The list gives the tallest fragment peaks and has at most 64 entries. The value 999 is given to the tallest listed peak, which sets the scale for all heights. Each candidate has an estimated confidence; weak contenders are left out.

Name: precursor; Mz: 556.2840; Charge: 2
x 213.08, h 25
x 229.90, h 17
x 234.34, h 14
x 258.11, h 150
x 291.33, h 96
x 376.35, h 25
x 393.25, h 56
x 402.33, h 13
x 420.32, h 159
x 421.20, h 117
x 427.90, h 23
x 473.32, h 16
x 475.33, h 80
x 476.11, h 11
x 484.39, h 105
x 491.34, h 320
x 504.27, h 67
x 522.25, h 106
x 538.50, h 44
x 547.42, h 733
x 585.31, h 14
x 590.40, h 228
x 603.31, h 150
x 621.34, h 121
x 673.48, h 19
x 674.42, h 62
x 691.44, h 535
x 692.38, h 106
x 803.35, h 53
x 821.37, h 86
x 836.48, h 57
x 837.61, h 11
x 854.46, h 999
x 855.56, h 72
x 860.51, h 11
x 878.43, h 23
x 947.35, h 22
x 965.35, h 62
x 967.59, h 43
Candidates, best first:
1) SGIYTVAEGSK (confidence 0.99)
Modified residues: none
Chemical formula: C48H78N12O18
Calculated mass: 1110.5557 Da
Precursor error: -2.0 ppm
Share of listed intensity explained: 90%
Bond coverage: 9 of 10
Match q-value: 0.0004
Observed mass: 1110.553 Da
Identified fragments:
m/z 854.46: y8
m/z 547.42: prec-H2O++
m/z 691.44: y7
m/z 491.34: y5
m/z 590.40: y6
m/z 420.32: y4
m/z 258.11: b3
m/z 603.31: b6-H2O
m/z 621.34: b6
m/z 522.25: b5
m/z 484.39: y9++
m/z 291.33: y3
m/z 821.37: b8
m/z 475.33: y9-H2O++
m/z 855.56: y8 M+1
m/z 504.27: b5-H2O
m/z 965.35: b10
m/z 836.48: y8-H2O
m/z 393.25: a4
m/z 803.35: b8-H2O
m/z 967.59: y9
m/z 427.90: y8++
m/z 878.43: b9
m/z 947.35: b10-H2O
m/z 860.51: b9-H2O
m/z 837.61: y8-H2O M+1

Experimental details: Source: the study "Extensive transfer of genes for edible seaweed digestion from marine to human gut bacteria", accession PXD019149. Organism of origin: Bacteroides thetaiotaomicron. Cells harvested in mid-exponential phase; soluble proteome by sonication, then SDS-PAGE with 10 gel slices and trypsin digestion; nano-UPLC C18 reversed-phase on LTQ-Orbitrap. Sample conditions: strain: 3731. Peptides were generated by digestion with trypsin. Fragmentation: CID; instrument: LTQ Orbitrap Classic. Fragment masses are of low resolution, good to about 0.5 m/z.